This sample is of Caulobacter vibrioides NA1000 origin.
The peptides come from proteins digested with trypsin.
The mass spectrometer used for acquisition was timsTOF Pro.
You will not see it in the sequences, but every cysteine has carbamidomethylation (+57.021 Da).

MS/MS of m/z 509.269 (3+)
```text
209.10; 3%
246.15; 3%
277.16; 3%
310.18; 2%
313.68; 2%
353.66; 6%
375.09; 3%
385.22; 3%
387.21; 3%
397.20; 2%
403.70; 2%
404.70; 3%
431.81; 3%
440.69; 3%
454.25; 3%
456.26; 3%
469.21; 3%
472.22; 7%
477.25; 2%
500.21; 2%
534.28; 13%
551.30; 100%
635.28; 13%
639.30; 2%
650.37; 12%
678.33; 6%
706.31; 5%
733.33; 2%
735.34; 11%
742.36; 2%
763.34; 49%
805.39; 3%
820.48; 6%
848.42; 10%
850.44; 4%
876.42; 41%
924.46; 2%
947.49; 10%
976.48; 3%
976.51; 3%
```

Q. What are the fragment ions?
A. 551.30: y5, 763.34: b7, 876.42: b8, 635.28: b5, 534.28: y5-NH3, 650.37: y6, 735.34: a7, 472.22: b4, 820.48: y8, 353.66: b6^2, 706.31: b6, 454.25: y4, 209.10: internal AH, 246.15: y2

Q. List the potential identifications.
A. RAEDYAGLVPAHAR (secure, 99%)

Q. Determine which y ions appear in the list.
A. y2, y4, y5, y6 and y8.

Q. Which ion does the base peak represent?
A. m/z 551.30 is identified as y5, representing the last 5 residues (PAHAR), charge 1+.

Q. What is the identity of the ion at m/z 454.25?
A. The peak at m/z 454.25 comes from y4, that is, the last 4 residues (AHAR), charge 1+.